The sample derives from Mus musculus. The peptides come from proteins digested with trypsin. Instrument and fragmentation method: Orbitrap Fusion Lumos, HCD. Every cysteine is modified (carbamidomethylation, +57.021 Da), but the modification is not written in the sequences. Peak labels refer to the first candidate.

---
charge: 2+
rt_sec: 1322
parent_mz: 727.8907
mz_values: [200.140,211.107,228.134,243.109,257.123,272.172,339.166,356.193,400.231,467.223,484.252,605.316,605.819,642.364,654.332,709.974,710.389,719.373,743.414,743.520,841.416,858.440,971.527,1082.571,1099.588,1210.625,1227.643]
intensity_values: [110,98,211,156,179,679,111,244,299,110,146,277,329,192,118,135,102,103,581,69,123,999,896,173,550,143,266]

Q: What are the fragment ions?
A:
200.140: a2
211.107: b2-17
228.134: b2
243.109: internal-NQ
257.123: internal-QQ
272.172: y2
339.166: b3-17
356.193: b3
400.231: y3
467.223: b4-17
484.252: b4
605.316: y9-18^2
605.819: y9-18^2 isotope
642.364: y4
719.373: prec-17^2
743.414: y5
841.416: y6-17
858.440: y6
971.527: y7
1099.588: y8
1210.625: y9-17
1227.643: y9

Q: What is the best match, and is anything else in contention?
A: {"INQQLDTK(+114.04)QPR": "very strong"}

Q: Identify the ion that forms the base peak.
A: m/z 858.440 = y6; the last 6 residues (DTKQPR), charge 1+.

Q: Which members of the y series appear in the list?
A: y2, y3, y4, y5, y6, y7, y8 and y9.